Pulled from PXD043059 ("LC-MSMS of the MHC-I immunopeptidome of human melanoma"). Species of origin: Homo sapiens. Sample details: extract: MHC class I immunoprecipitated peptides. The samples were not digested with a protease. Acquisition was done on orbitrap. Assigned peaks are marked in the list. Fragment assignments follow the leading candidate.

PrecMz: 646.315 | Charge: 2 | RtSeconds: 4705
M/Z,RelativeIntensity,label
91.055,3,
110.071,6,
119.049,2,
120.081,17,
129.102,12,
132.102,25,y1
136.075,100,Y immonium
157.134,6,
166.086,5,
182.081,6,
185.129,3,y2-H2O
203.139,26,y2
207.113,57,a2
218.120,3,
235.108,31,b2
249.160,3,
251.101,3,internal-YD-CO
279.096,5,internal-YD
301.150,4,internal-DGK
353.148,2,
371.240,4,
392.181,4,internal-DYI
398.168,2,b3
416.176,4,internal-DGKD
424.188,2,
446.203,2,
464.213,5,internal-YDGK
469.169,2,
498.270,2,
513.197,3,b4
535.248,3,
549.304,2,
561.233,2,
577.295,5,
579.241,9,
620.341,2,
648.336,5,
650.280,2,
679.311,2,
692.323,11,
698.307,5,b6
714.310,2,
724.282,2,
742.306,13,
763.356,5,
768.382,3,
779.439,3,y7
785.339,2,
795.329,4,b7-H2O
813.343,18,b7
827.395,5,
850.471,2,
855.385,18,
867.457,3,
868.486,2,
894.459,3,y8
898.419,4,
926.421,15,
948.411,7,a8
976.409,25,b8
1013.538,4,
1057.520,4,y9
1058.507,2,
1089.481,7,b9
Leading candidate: YAYDGKDYIAL [likely, 70%]; alternatively YAYDGKDYLAL [unlikely, 30%]
Precursor neutral mass: 1290.615 Da